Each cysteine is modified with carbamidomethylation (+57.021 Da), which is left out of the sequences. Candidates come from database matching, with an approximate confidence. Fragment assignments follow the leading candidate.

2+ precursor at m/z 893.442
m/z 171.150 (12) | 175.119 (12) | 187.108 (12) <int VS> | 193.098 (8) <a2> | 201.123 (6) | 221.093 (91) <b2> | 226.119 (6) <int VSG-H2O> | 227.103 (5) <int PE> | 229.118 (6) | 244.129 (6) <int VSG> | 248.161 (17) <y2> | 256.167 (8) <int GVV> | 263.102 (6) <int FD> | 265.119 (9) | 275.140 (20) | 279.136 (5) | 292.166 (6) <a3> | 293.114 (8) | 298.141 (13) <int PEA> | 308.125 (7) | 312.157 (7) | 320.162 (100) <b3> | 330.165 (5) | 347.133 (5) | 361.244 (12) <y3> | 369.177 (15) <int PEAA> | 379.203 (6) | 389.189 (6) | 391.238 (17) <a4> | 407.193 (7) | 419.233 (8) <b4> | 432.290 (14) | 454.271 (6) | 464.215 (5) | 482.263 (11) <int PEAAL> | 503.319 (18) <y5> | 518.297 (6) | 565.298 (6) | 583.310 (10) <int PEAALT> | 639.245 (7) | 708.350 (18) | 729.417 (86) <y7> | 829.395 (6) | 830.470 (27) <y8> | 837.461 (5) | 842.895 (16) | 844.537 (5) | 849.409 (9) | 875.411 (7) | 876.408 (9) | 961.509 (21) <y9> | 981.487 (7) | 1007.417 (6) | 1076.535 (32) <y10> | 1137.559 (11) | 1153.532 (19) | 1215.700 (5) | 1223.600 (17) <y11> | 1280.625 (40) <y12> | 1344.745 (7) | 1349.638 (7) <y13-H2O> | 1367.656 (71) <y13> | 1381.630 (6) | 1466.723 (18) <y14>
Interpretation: YGVVSGFDMTPEAALTK (confidence 0.99)
Mods: none
Elemental formula: C80H124N18O26S
Measured neutral mass: 1784.869 Da
Stretches of unproven order: Y1-G2, P11-E12, T16-K17
Likely also present: ISELEEELKVVGNSLK [z=2] - b2 (201.123), b3 (330.165), y5 (518.297), y11 (1215.700), y12 (1344.745)

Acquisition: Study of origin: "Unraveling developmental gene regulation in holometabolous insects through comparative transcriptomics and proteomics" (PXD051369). Species: Bombyx mori. Sample conditions: material: whole animal; time: pupa, day 3 post-pupation; stage: pupa. Enzymatic digestion was performed using trypsin. MS2 spectra: HCD, acquired on Orbitrap Exploris 480.